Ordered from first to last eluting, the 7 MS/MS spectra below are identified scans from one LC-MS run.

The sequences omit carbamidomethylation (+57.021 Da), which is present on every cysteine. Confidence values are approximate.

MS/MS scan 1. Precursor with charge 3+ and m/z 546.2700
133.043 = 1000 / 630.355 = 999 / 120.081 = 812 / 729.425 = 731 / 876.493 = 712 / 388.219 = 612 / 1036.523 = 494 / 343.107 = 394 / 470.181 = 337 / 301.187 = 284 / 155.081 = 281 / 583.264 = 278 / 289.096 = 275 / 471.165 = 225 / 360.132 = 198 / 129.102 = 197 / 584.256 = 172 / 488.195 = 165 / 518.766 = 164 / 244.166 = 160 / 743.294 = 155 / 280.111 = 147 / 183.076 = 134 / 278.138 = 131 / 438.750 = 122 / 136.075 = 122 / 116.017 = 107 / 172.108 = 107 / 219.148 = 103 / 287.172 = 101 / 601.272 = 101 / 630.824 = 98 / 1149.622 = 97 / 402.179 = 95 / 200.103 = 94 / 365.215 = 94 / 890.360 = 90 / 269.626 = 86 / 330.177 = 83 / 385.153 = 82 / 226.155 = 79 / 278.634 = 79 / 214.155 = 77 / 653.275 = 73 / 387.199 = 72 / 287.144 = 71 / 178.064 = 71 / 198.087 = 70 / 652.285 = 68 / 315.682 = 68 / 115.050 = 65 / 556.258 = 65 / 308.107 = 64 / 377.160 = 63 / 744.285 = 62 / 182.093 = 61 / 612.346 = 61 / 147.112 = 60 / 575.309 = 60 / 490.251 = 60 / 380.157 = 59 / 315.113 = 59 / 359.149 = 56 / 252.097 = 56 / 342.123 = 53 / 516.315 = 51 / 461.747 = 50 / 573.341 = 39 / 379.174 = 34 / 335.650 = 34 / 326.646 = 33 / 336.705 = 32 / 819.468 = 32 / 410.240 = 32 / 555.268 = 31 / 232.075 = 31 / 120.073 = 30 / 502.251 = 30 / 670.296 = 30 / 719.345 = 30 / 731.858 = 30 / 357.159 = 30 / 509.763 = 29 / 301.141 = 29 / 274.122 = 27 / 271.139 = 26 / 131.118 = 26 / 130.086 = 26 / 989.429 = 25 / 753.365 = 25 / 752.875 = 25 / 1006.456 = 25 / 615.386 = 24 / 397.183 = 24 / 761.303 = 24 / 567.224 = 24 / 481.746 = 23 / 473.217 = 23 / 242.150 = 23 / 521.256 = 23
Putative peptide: QACQICFVK(+114.04)SGPK
Match confidence: 0.99
Modified residues: a diglycine remnant of ubiquitin on K9
Peak labels: 147.11 [y1]; 244.17 [y2]; 301.19 [y3]; 388.22 [y4]; 630.36 [y5]; 315.68 [y5++]; 729.43 [y6]; 365.22 [y6++]; 876.49 [y7]; 438.75 [y7++]; 1036.52 [y8]; 518.77 [y8++]; 575.31 [y9++]; 719.35 [y11++]; 200.10 [b2]; 360.13 [b3]; 488.20 [b4]; 601.27 [b5]; 761.30 [b6]; 129.10 [y1-H2O]; 130.09 [y1-NH3]; 226.16 [y2-H2O]; 612.35 [y5-H2O]; 509.76 [y8-H2O++]; 630.82 [y10-NH3++]; 182.09 [b2-H2O]; 183.08 [b2-NH3]; 342.12 [b3-H2O]; 343.11 [b3-NH3]; 470.18 [b4-H2O]; 471.17 [b4-NH3]; 583.26 [b5-H2O]; 584.26 [b5-NH3]; 743.29 [b6-H2O]; 744.29 [b6-NH3]; 890.36 [b7-H2O]; 989.43 [b8-H2O]; 172.11 [a2]; 155.08 [internal GP]; 214.16 [internal QI-CO]; 232.08 [internal AC]; 242.15 [internal QI]; 274.12 [internal IC]; 280.11 [internal CF-CO]; 289.10 [internal CQ]; 308.11 [internal CF]; 330.18 [internal K(+114.04)S]; 387.20 [internal K(+114.04)SG]; 402.18 [internal CQI]; 473.22 [internal ACQI]; 120.08 [imm(F)]; 133.04 [imm(C(cam))]

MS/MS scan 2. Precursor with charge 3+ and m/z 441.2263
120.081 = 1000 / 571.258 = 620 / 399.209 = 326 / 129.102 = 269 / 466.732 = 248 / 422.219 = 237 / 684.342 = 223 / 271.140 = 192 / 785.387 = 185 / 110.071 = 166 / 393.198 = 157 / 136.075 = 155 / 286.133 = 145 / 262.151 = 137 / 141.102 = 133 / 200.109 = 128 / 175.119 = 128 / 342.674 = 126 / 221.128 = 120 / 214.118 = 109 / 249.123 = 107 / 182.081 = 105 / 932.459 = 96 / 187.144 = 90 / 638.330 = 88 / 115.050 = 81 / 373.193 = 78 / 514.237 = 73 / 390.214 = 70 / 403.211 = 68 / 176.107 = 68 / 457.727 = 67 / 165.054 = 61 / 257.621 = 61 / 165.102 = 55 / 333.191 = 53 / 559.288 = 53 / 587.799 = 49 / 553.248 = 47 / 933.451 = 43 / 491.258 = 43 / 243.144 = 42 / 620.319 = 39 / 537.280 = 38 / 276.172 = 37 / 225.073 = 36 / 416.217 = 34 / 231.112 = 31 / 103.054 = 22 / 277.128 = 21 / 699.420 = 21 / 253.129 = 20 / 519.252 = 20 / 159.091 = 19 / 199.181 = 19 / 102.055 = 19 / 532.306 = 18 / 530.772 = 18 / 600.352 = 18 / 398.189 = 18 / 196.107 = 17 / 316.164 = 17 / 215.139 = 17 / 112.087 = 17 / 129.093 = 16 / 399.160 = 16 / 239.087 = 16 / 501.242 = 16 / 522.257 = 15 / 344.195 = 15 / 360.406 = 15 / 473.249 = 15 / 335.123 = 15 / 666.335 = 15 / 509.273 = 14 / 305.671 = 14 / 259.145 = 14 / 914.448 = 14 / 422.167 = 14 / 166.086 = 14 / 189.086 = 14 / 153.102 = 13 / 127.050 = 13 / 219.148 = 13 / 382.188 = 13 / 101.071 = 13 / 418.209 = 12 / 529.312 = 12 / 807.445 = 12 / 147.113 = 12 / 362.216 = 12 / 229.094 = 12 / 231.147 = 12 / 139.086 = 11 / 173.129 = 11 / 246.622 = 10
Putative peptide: FK(+114.04)FTIGDHSR
Match confidence: 0.99
Modified residues: a diglycine remnant of ubiquitin on K2
Peak labels: 175.12 [y1]; 262.15 [y2]; 399.21 [y3]; 200.11 [y3++]; 514.24 [y4]; 257.62 [y4++]; 571.26 [y5]; 286.13 [y5++]; 684.34 [y6]; 342.67 [y6++]; 785.39 [y7]; 393.20 [y7++]; 932.46 [y8]; 466.73 [y8++]; 587.80 [y9++]; 390.21 [b2]; 537.28 [b3]; 638.33 [b4]; 553.25 [y5-H2O]; 277.13 [y5-H2O++]; 666.34 [y6-H2O]; 914.45 [y8-H2O]; 457.73 [y8-H2O++]; 620.32 [b4-H2O]; 362.22 [a2]; 187.14 [internal TI-CO]; 215.14 [internal TI]; 221.13 [internal FT-CO]; 231.11 [internal FT-H2O]; 249.12 [internal FT]; 473.25 [internal K(+114.04)FT-H2O]; 491.26 [internal K(+114.04)FT]; 110.07 [imm(H)]; 112.09 [imm(R-NH3)]; 120.08 [imm(F)]

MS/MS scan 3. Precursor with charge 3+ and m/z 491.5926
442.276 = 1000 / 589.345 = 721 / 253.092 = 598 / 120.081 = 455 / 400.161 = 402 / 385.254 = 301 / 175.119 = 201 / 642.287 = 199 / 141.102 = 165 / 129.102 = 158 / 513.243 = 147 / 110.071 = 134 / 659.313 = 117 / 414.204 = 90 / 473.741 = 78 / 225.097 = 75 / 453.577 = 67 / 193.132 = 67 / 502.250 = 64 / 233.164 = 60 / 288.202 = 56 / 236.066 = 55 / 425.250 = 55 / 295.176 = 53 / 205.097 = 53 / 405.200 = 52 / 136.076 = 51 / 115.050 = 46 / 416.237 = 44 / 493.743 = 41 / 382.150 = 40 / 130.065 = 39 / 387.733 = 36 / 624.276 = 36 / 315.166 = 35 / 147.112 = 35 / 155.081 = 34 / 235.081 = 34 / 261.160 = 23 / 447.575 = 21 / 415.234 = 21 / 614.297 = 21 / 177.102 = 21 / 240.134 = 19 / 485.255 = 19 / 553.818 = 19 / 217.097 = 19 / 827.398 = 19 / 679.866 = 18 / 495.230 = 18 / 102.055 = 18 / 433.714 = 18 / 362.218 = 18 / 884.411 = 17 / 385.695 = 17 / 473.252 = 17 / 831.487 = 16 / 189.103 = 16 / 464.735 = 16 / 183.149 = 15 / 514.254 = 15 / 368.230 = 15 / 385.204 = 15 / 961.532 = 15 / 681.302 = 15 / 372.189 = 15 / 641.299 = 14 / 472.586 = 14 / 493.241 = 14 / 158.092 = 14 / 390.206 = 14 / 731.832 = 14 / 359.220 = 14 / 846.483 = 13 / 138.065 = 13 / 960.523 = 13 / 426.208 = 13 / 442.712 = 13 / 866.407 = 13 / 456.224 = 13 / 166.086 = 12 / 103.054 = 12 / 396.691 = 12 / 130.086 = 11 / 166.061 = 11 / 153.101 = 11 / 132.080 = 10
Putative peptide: DHFLEK(+114.04)FGPLR
Match confidence: 0.99
Modified residues: a diglycine remnant of ubiquitin on K6
Peak labels: 175.12 [y1]; 288.20 [y2]; 385.25 [y3]; 193.13 [y3++]; 442.28 [y4]; 589.35 [y5]; 295.18 [y5++]; 831.49 [y6]; 960.52 [y7]; 253.09 [b2]; 400.16 [b3]; 513.24 [b4]; 642.29 [b5]; 442.71 [b6++]; 158.09 [y1-NH3]; 368.23 [y3-NH3]; 425.25 [y4-NH3]; 235.08 [b2-H2O]; 382.15 [b3-H2O]; 495.23 [b4-H2O]; 624.28 [b5-H2O]; 866.41 [b6-H2O]; 433.71 [b6-H2O++]; 225.10 [a2]; 155.08 [internal GP]; 177.10 [internal FG-CO]; 205.10 [internal FG]; 233.16 [internal FL-CO]; 261.16 [internal FL]; 372.19 [internal EK(+114.04)]; 415.23 [internal FGPL]; 102.06 [imm(E)]; 110.07 [imm(H)]; 120.08 [imm(F)]; 961.53 [y7 iso1]

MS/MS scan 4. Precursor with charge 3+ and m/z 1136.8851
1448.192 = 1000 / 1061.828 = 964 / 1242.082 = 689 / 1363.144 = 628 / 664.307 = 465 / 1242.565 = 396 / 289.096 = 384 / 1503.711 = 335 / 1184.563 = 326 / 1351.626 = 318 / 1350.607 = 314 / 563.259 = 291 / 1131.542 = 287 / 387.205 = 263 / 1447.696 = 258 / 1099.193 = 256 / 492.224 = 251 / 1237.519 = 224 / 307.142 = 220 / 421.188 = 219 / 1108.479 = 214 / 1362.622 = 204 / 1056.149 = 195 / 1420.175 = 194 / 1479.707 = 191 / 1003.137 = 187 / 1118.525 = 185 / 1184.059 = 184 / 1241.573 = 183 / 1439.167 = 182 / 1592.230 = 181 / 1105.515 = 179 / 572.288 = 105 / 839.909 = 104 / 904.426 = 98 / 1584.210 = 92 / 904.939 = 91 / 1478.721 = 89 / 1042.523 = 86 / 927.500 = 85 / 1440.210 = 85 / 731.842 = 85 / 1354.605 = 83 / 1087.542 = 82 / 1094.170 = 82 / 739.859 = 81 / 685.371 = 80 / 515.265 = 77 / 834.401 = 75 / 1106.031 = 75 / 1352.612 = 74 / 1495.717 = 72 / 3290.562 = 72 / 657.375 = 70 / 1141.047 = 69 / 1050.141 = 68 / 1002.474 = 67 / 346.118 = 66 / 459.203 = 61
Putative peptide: ILCQGLK(+114.04)DSACQLESLKLENCGITAANCK
Match confidence: 0.99
Modified residues: a diglycine remnant of ubiquitin on K7
Peak labels: 307.14 [y2]; 421.19 [y3]; 492.22 [y4]; 563.26 [y5]; 664.31 [y6]; 834.40 [y8]; 1108.48 [y10]; 1237.52 [y11]; 1350.61 [y12]; 1478.72 [y13]; 739.86 [y13++]; 839.91 [y15++]; 904.43 [y16++]; 1184.06 [y21++]; 1241.57 [y22++]; 1362.62 [y23++]; 1447.70 [y25++]; 1099.19 [y28+++]; 387.21 [b3]; 515.27 [b4]; 572.29 [b5]; 685.37 [b6]; 927.50 [b7]; 1042.52 [b8]; 1131.54 [y20-H2O++]; 1439.17 [y25-NH3++]; 657.38 [a6]; 346.12 [internal CQG]; 459.20 [internal LCQG]; 1184.56 [y21++ iso1]

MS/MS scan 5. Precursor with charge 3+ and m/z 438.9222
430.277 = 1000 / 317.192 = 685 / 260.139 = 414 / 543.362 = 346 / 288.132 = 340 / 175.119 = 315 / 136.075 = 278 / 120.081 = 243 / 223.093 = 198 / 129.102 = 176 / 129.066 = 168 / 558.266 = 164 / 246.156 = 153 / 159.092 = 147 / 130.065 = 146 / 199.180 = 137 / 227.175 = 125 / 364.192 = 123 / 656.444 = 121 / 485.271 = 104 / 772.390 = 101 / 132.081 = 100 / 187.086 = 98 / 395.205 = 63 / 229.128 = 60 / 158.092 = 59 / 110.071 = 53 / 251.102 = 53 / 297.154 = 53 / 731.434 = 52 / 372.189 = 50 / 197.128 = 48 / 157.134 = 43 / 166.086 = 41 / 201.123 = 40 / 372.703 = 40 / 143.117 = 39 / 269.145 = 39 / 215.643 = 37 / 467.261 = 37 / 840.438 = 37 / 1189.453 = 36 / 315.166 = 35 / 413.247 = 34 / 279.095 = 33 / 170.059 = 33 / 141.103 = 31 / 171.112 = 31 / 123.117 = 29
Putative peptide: TWEK(+114.04)LLLAAR
Match confidence: 0.99
Modified residues: a diglycine remnant of ubiquitin on K4
Peak labels: 175.12 [y1]; 246.16 [y2]; 317.19 [y3]; 430.28 [y4]; 215.64 [y4++]; 543.36 [y5]; 656.44 [y6]; 288.13 [b2]; 772.39 [b5]; 158.09 [y1-NH3]; 229.13 [y2-NH3]; 413.25 [y4-NH3]; 260.14 [a2]; 199.18 [internal LL-CO]; 227.18 [internal LL]; 372.19 [internal EK(+114.04)]; 467.26 [internal EK(+114.04)L-H2O]; 485.27 [internal EK(+114.04)L]; 558.27 [internal WEK(+114.04)]; 159.09 [imm(W)]

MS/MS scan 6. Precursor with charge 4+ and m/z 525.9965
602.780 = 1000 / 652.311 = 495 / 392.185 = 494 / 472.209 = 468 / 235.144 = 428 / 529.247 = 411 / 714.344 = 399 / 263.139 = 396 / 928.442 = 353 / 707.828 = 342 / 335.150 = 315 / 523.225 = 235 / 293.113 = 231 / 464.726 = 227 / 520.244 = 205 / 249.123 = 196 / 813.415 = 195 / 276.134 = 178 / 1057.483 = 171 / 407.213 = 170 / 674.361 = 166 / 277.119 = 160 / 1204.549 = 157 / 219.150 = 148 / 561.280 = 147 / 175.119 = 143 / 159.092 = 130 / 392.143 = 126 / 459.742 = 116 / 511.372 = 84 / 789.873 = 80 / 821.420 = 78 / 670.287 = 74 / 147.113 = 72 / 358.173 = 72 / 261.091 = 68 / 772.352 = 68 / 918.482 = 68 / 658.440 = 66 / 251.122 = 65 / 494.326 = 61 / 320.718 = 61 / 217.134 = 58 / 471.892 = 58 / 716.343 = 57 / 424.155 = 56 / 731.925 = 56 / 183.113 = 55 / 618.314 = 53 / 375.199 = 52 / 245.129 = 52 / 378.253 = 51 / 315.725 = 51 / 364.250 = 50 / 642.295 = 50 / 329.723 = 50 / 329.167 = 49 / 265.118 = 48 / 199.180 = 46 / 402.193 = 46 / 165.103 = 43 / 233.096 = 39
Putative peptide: VYEMFQVFEDVK(+114.04)HCR
Match confidence: 0.99
Modified residues: a diglycine remnant of ubiquitin on K12
Peak labels: 175.12 [y1]; 335.15 [y2]; 472.21 [y3]; 714.34 [y4]; 813.42 [y5]; 407.21 [y5++]; 928.44 [y6]; 464.73 [y6++]; 1057.48 [y7]; 529.25 [y7++]; 1204.55 [y8]; 602.78 [y8++]; 402.19 [y8+++]; 652.31 [y9++]; 716.34 [y10++]; 789.87 [y11++]; 263.14 [b2]; 392.19 [b3]; 523.23 [b4]; 670.29 [b5]; 520.24 [y7-H2O++]; 707.83 [y10-NH3++]; 245.13 [b2-H2O]; 235.14 [a2]; 642.30 [a5]; 233.10 [internal EM-CO]; 249.12 [internal FE-CO]; 261.09 [internal EM]; 265.12 [internal YE-CO]; 276.13 [internal FQ]; 277.12 [internal FE]; 293.11 [internal YE]; 392.14 [internal FED]; 424.16 [internal YEM]

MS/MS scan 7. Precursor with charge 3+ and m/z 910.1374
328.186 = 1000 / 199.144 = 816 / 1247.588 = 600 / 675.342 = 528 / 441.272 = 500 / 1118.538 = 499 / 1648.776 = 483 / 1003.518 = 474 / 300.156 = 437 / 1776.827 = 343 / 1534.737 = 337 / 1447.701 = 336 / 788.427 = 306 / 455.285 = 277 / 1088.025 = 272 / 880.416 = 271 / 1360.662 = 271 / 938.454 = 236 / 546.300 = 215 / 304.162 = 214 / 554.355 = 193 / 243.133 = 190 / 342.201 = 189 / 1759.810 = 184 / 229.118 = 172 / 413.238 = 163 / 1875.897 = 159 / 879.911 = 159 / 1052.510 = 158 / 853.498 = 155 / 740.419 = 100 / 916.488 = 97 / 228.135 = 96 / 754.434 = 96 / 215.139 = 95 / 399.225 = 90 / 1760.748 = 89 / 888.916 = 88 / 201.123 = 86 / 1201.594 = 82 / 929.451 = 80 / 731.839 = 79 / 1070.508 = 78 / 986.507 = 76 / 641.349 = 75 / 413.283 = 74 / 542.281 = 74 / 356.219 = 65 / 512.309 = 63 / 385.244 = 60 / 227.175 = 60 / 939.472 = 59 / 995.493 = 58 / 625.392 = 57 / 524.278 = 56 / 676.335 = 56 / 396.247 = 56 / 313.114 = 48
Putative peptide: VVELLADIVQNSSLEDSQIEK(+114.04)ER
Match confidence: 0.99
Modified residues: a diglycine remnant of ubiquitin on K21
Peak labels: 304.16 [y2]; 546.30 [y3]; 675.34 [y4]; 788.43 [y5]; 916.49 [y6]; 1003.52 [y7]; 1118.54 [y8]; 1247.59 [y9]; 1360.66 [y10]; 1447.70 [y11]; 1534.74 [y12]; 1648.78 [y13]; 1776.83 [y14]; 888.92 [y14++]; 1875.90 [y15]; 938.45 [y15++]; 1052.51 [y17++]; 1088.03 [y18++]; 199.14 [b2]; 328.19 [b3]; 441.27 [b4]; 554.36 [b5]; 625.39 [b6]; 740.42 [b7]; 853.50 [b8]; 1759.81 [y14-NH3]; 879.91 [y14-H2O++]; 880.42 [y14-NH3++]; 929.45 [y15-H2O++]; 201.12 [internal SL]; 215.14 [internal EL-CO]; 227.18 [internal LL]; 228.14 [internal VQ]; 229.12 [internal VE]; 243.13 [internal EL]; 300.16 [internal LAD]; 342.20 [internal VEL]; 356.22 [internal ELL]; 399.23 [internal ADIV]; 413.24 [internal LLAD]; 455.29 [internal VELL]

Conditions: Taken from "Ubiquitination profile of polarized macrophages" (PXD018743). The sample material stems from Mus musculus. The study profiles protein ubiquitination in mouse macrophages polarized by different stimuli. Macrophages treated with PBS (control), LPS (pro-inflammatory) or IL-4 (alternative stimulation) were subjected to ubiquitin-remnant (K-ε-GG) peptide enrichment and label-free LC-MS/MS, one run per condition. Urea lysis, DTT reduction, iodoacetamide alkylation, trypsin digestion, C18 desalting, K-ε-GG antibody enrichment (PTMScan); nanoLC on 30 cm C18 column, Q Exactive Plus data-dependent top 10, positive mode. Sample details: material: macrophages; treatment: vehicle (PBS); extract: K-ε-GG ubiquitin remnant peptide enrichment. The protease here was trypsin. Fragmentation = HCD.